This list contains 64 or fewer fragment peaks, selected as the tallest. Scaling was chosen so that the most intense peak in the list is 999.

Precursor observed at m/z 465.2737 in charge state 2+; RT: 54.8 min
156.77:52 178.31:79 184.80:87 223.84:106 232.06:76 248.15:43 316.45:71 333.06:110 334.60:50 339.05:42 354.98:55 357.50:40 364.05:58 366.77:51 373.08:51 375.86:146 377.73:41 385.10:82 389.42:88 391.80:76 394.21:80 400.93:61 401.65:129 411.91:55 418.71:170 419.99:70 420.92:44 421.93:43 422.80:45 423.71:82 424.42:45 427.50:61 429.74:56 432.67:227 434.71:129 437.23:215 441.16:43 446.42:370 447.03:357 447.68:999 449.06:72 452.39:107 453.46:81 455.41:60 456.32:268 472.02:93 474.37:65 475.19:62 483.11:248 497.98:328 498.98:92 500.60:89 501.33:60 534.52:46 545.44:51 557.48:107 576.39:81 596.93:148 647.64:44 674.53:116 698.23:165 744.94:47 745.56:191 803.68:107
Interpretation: AIAELVTGR, 99%
Mods: none | Share of listed intensity explained: 16% | Bonds covered: 5 of 8 | Precursor neutral mass: 928.533 Da
Assigned peaks: 497.98 (b5); 456.32 (precursor-H2O^2); 698.23 (b7); 333.06 (y3); 498.98 (b5+i); 184.80 (b2); 385.10 (b4); 232.06 (y2)

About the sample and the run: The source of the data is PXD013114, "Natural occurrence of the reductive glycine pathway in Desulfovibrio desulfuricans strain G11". The sample derives from Desulfovibrio falkowii. Sample conditions: strain: G11 (DSM 7057); material: cells; medium: heterotrophic (acetate/H2/CO2/sulphate); time: late exponential phase. Protein digestion was performed with trypsin. MS/MS on LTQ Orbitrap, fragmentation by CID. Fragment masses are of low resolution, good to about 0.5 m/z.